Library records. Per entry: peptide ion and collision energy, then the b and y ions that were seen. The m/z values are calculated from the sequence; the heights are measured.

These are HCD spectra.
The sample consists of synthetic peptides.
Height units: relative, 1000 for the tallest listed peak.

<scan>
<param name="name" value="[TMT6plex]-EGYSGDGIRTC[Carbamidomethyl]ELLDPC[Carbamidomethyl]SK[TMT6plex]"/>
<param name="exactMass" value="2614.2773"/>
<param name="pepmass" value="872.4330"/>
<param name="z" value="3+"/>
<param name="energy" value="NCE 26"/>
<masses>359.2128 360.6992 376.2757 416.2343 463.3078 579.2976 582.7960 623.3384 666.3297 713.3351 720.3912 723.3511 777.8564 834.3984 835.4181 838.3781 889.4606 890.9405 895.3995 948.4540 975.4847 1008.4836 1019.0007 1061.5863 1129.0432 1451.7072 1895.9006</masses>
<heights>100 40 140 50 90 40 30 50 40 10 1000 20 80 50 90 310 300 50 40 940 20 60 30 30 60 10 40</heights>
<assignment>"b1" "y4²⁺" "y1" "b2" "y2" "b3" "b9²⁺" "y3" "b4" "b11²⁺" "y4" "b5" "b12²⁺" "b13²⁺" "y5" "b6" "y13²⁺" "b14²⁺" "b7" "b15²⁺" "y15²⁺" "b8" "y16²⁺" "y7" "y18²⁺" "y10" "b15"</assignment>
</scan>

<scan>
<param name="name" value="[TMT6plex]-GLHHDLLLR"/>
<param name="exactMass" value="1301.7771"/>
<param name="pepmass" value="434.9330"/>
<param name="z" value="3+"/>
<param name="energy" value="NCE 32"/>
<masses>175.1190 269.1710 287.1917 288.2030 337.7004 383.7321 395.2139 400.2757 401.2871 451.7559 452.2616 508.2979 508.8036 514.3712 537.3347 629.3981 766.4570 903.5159</masses>
<heights>354 52 177 135 83 802 542 698 271 167 125 73 52 573 1000 1000 198 10</heights>
<assignment>"y1" "b3²⁺" "b1" "y2" "b4²⁺" "y6²⁺" "b5²⁺" "b2" "y3" "b6²⁺" "y7²⁺" "b7²⁺" "y8²⁺" "y4" "b3" "y5" "y6" "y7"</assignment>
</scan>

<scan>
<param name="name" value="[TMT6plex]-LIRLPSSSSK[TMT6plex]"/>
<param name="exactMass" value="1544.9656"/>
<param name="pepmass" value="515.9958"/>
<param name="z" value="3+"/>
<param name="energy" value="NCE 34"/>
<masses>232.1575 275.6735 306.7234 343.2543 363.2654 376.2757 411.2319 411.7918 455.3078 456.3383 463.3078 467.7740 498.8238 542.3398 545.8245 550.3398 585.8558 602.3666 612.4395 637.3718 724.4039 821.4566 934.5406 996.6403 1083.6724</masses>
<heights>30 40 1000 290 180 300 390 50 180 180 480 100 100 100 50 460 70 250 30 440 260 330 70 10 10</heights>
<assignment>"y2²⁺" "y3²⁺" "b3²⁺" "b1" "b4²⁺" "y1" "y6²⁺" "b5²⁺" "b6²⁺" "b2" "y2" "y7²⁺" "b7²⁺" "b8²⁺" "y8²⁺" "y3" "b9²⁺" "y9²⁺" "b3" "y4" "y5" "y6" "y7" "b7" "b8"</assignment>
</scan>

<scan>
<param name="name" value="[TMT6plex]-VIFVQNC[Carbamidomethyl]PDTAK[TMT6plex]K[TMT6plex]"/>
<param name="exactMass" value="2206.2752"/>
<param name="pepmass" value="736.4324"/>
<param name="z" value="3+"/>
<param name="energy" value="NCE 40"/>
<masses>329.2386 367.2704 376.2757 402.7890 442.3227 453.3128 559.3527 589.3911 639.3680 688.4595 696.3895 760.4188 804.5707 809.9530 816.5181 883.4872 905.6184 930.5610 940.0292 1090.5917 1117.6981 1277.7288 1302.6714 1391.7717 1519.8303 1618.8987</masses>
<heights>880 30 570 70 720 550 270 1000 100 480 70 110 130 70 250 60 210 150 50 60 430 80 70 70 30 30</heights>
<assignment>"b1" "y2²⁺" "y1" "y3²⁺" "b2" "y4²⁺" "y6²⁺" "b3" "y7²⁺" "b4" "y8²⁺" "y9²⁺" "y3" "y10²⁺" "b5" "y11²⁺" "y4" "b6" "y12²⁺" "b7" "y6" "y7" "b9" "y8" "y9" "y10"</assignment>
</scan>

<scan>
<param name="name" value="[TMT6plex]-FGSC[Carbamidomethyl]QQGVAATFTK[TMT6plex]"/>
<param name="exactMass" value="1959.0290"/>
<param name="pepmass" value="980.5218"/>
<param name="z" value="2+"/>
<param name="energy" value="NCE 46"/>
<masses>376.2757 377.2386 434.2601 477.3234 521.2921 624.3918 681.3228 725.4395 796.4766 809.3813 867.5137 937.4399 994.4614 1093.5298 1164.5669</masses>
<heights>870 1000 710 480 800 220 520 150 90 480 90 410 600 190 70</heights>
<assignment>"y1" "b1" "b2" "y2" "b3" "y3" "b4" "y4" "y5" "b5" "y6" "b6" "b7" "b8" "b9"</assignment>
</scan>

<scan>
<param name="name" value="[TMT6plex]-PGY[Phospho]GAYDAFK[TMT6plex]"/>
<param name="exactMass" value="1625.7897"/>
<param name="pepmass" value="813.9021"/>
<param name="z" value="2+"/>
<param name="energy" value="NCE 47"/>
<masses>376.2757 384.2444 523.3442 594.3813 627.2741 684.2955 709.4082 755.3327 918.3960 1000.5301 1033.4230</masses>
<heights>1000 480 360 680 220 230 130 170 70 90 330</heights>
<assignment>"y1" "b2" "y2" "y3" "b3" "b4" "y4" "b5" "b6" "y7" "b7"</assignment>
</scan>

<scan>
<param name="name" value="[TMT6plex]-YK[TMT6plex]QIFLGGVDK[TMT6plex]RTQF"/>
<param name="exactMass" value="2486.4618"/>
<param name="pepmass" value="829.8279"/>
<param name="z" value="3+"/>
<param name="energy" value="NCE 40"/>
<masses>166.0863 375.7494 393.2336 439.7787 454.7794 496.3207 551.2936 569.8549 626.3969 654.9077 675.3906 683.4184 750.4915 790.4661 878.5500 908.5515 991.6341 1138.7025 1236.6898 1251.7865 1349.7739 1496.8423 1579.9248</masses>
<heights>180 180 330 890 1000 620 70 580 160 80 80 190 230 130 290 770 150 160 320 80 140 170 150</heights>
<assignment>"y1" "b2²⁺" "b1" "b3²⁺" "y5²⁺" "b4²⁺" "y4" "b5²⁺" "b6²⁺" "b7²⁺" "y10²⁺" "b8²⁺" "b2" "b10²⁺" "b3" "y5" "b4" "b5" "y9" "b6" "y10" "y11" "b10"</assignment>
</scan>

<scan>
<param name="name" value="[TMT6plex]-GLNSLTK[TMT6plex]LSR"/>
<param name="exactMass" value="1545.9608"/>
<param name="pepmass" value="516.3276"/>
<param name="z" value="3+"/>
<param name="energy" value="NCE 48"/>
<masses>175.1190 262.1510 287.1917 375.2350 400.2757 514.3187 574.3535 586.8738 601.3507 643.4158 714.4348 815.4824 833.5406 1033.6567</masses>
<heights>1000 160 580 140 540 740 220 160 760 60 180 150 160 80</heights>
<assignment>"y1" "y2" "b1" "y3" "b2" "b3" "y8²⁺" "b7²⁺" "b4" "b8²⁺" "b5" "b6" "y5" "y7"</assignment>
</scan>

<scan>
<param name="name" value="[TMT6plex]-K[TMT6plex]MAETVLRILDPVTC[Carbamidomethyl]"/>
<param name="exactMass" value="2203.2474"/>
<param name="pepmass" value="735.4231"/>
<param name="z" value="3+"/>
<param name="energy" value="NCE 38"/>
<masses>179.0485 280.0962 294.2177 359.7379 395.2565 459.7778 476.2173 510.3016 559.8358 587.4281 616.3779 694.4284 750.9705 807.5125 865.0259 913.5523 963.0865 1013.6104 1286.7137</masses>
<heights>468 581 48 65 65 97 48 81 81 32 65 81 65 81 1000 129 145 16 16</heights>
<assignment>"y1" "y2" "b1²⁺" "b2²⁺" "b3²⁺" "b4²⁺" "y4" "b5²⁺" "b6²⁺" "b1" "b7²⁺" "b8²⁺" "b9²⁺" "b10²⁺" "b11²⁺" "b12²⁺" "b13²⁺" "b14²⁺" "y11"</assignment>
</scan>

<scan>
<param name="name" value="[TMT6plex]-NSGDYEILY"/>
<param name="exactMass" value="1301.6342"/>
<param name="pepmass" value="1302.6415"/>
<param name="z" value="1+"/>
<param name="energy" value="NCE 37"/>
<masses>344.2131 431.2452 488.2666 603.2936 766.3569 895.3995 1008.4836</masses>
<heights>240 110 70 1000 220 440 60</heights>
<assignment>"b1" "b2" "b3" "b4" "b5" "b6" "b7"</assignment>
</scan>

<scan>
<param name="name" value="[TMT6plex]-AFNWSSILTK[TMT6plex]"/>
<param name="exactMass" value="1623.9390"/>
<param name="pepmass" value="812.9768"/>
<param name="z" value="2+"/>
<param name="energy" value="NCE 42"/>
<masses>301.2073 376.2757 448.2757 477.3234 562.3187 590.4075 703.4915 748.3979 790.5236 835.4300 877.5556 922.4620 1035.5461 1063.6349 1148.6301 1177.6779 1249.6779 1324.7462</masses>
<heights>1000 550 630 550 690 460 120 220 170 220 210 340 130 60 60 30 20 20</heights>
<assignment>"b1" "y1" "b2" "y2" "b3" "y3" "y4" "b4" "y5" "b5" "y6" "b6" "b7" "y7" "b8" "y8" "b9" "y9"</assignment>
</scan>

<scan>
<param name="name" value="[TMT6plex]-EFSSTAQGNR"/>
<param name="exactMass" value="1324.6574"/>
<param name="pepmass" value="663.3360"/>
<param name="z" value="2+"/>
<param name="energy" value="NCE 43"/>
<masses>175.1190 289.1619 346.1833 359.2128 474.2419 506.2812 545.2791 593.3132 646.3267 680.3453 733.3588 781.3929 820.3907 852.4301 967.4592 980.4886 1037.5101</masses>
<heights>930 110 190 1000 120 460 190 360 160 440 180 640 230 280 510 120 60</heights>
<assignment>"y1" "y2" "y3" "b1" "y4" "b2" "y5" "b3" "y6" "b4" "y7" "b5" "y8" "b6" "y9" "b7" "b8"</assignment>
</scan>

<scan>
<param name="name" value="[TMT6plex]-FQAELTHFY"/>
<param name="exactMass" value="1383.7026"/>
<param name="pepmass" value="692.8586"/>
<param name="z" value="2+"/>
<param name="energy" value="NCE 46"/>
<masses>182.0812 329.1496 377.2386 466.2085 505.2972 576.3343 705.3769 818.4610 919.5087</masses>
<heights>20 40 240 10 440 400 1000 250 50</heights>
<assignment>"y1" "y2" "b1" "y3" "b2" "b3" "b4" "b5" "b6"</assignment>
</scan>